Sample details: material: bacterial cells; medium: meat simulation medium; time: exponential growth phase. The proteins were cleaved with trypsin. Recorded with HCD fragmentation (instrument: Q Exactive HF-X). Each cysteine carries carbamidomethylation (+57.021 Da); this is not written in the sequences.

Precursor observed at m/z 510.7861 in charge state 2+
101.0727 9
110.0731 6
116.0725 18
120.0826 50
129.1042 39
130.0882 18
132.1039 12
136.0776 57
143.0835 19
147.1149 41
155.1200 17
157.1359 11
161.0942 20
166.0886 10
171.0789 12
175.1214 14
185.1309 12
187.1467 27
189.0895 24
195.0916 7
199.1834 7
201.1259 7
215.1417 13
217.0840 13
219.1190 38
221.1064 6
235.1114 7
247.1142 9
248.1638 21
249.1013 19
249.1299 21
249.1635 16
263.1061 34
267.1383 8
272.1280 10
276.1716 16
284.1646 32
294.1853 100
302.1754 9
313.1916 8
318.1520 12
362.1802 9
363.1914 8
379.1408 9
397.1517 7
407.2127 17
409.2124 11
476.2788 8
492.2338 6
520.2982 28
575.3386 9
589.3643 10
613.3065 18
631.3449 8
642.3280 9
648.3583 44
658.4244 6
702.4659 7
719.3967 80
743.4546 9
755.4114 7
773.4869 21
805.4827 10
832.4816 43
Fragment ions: [(175.12, "y1 +R"), (276.17, "y2 +T"), (407.21, "y3 +M"), (520.30, "y4 +L"), (648.36, "y5 +Q"), (719.40, "y6 +A"), (832.48, "y7 +L"), (189.09, "b2 +ST"), (302.18, "b3 +L"), (171.08, "b2-H2O"), (284.16, "b3-H2O"), (161.09, "a2"), (313.19, "LAQ internal"), (101.07, "Imm-Q")]
Proposed sequence: STLAQLMTR, near certain
PTMs: none; Elemental formula: C42H77N13O14S; Intensity explained: 29%; Cleavages seen: 7 of 8; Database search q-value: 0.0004; Taxon: Carnobacterium divergens; Observed mass: 1019.558 Da; Residues whose order the peaks leave open: S1-T2
Probably co-isolated: M[+15.9949]VAILLDTK [z=2] - y1 147.11, b2 247.11, y2 248.16, b3 318.15, y3 363.19, y4 476.28, y5 589.36, y7 773.49